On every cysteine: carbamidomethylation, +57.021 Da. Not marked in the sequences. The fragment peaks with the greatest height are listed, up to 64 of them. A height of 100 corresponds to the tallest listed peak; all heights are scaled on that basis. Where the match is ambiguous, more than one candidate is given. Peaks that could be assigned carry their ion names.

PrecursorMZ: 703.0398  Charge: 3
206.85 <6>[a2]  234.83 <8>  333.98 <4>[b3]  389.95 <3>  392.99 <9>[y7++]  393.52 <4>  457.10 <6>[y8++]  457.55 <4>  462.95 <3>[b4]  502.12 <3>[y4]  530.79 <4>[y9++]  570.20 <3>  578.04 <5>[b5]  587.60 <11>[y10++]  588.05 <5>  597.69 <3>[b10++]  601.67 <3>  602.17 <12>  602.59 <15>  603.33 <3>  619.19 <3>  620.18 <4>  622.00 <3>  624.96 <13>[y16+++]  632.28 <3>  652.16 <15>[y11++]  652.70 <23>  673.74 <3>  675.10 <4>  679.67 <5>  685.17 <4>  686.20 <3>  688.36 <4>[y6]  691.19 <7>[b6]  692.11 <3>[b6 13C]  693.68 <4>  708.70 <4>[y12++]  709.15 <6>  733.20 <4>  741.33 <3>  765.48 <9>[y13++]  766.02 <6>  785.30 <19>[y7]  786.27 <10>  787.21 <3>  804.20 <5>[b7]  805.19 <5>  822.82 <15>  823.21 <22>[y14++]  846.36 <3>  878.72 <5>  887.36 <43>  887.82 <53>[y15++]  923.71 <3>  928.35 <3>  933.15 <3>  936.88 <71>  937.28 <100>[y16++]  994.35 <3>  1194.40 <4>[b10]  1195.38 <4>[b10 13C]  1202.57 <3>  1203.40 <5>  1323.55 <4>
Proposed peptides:
#1 AYVEDLLENFKPGEILTR (secure)
Theoretical neutral mass: 2106.0997 Da
Error: -1.0 ppm
Bond coverage: 12 of 17
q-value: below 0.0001
Neutral mass: 2106.098 Da

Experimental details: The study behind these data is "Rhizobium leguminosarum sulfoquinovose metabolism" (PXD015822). Taxonomy: Rhizobium cf. leguminosarum. Digestion enzyme: trypsin. The instrument was LTQ Orbitrap Elite, and the fragmentation method was CID. Fragments were measured at unit resolution, so match them within 0.5 m/z.